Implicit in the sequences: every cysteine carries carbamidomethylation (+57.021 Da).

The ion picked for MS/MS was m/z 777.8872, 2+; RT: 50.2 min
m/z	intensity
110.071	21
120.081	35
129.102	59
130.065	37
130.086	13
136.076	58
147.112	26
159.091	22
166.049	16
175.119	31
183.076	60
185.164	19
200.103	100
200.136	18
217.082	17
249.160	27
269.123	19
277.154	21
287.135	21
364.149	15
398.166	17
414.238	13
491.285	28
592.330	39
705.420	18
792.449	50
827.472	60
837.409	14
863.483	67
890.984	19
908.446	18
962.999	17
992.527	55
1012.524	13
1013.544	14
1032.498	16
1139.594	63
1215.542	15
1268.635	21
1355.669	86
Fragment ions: 120.081: Imm-F; 129.102: y1-H2O; 130.086: y1-NH3; 147.112: y1; 183.076: b2-NH3; 200.103: b2; 217.082: int SE; 269.123: b3-H2O; 287.135: b3; 364.149: int SEF; 398.166: b4-H2O; 491.285: y5; 592.330: y6; 705.420: y7; 792.449: y8; 863.483: y9; 992.527: y10; 1139.594: y11; 1268.635: y12; 1355.669: y13
Rank 1: AQSEFEASLTGTSVK [firm]
Modifications: none
Chemical formula: C66H107N17O26
Matched intensity: 63%
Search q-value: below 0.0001
Protein's organism: Nasonia vitripennis
Observed mass: 1553.760 Da

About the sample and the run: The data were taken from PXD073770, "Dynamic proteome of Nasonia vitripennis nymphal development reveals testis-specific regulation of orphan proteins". The specimen is from Nasonia vitripennis. Protease for the digest: trypsin. Spectrometer: Q Exactive HF.